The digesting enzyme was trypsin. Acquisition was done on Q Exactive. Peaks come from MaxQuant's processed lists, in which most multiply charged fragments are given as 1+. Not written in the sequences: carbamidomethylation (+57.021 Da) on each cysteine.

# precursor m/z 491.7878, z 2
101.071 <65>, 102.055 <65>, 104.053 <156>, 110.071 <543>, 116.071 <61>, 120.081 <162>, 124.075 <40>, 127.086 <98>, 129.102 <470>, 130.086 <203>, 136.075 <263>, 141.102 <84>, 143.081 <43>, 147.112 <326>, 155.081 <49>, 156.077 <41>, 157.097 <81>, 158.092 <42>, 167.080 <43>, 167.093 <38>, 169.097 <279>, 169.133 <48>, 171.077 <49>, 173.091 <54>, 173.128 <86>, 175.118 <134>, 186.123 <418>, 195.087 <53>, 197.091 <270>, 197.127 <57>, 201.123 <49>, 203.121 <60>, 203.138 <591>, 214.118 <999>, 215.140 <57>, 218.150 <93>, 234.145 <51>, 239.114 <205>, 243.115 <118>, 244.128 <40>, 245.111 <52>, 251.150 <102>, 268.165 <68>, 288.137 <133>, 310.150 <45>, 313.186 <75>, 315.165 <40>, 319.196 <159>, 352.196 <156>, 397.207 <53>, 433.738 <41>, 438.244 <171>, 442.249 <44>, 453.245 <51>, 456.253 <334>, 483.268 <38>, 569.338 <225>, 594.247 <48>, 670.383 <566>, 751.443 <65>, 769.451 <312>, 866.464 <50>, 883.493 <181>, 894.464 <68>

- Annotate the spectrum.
  y1+ +K 147.11, y2+ +A 218.15, y3+ +T 319.20, y4+ +H 456.25, y5+ +I 569.34, y6+ +T 670.38, y7+ +V 769.45, y8+ +N 883.49, y8++ 442.25, b2+ +VN 214.12, b3+ +V 313.19, y1-H2O+ 129.10, y1-NH3+ 130.09, y2-NH3+ 201.12, y4-H2O+ 438.24, y7-H2O+ 751.44, y8-NH3+ 866.46, y8-NH3++ 433.74, b2-NH3+ 197.09, b4-NH3+ 397.21, a2+ 186.12, precursor-NH3++ 483.27, int(TA-H2O) 155.08, int(TA) 173.09, int(TI-H2O) 197.13, int(TI) 215.14, int(HT) 239.11, int(IH) 251.15, int(HTA) 310.15, int(NVT) 315.17, int(TIH) 352.20, int(TIHT) 453.25, immonium H 110.07

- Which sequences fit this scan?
  VNVTIHTAK [near certain]

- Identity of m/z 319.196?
  m/z 319.196 corresponds to y3+, i.e. the last 3 residues (TAK), charge 1+.

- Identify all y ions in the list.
  y1, y2, y3, y4, y5, y6, y7 and y8.

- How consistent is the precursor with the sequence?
  We calculate m/z 491.7876, so the error is +0.3 ppm.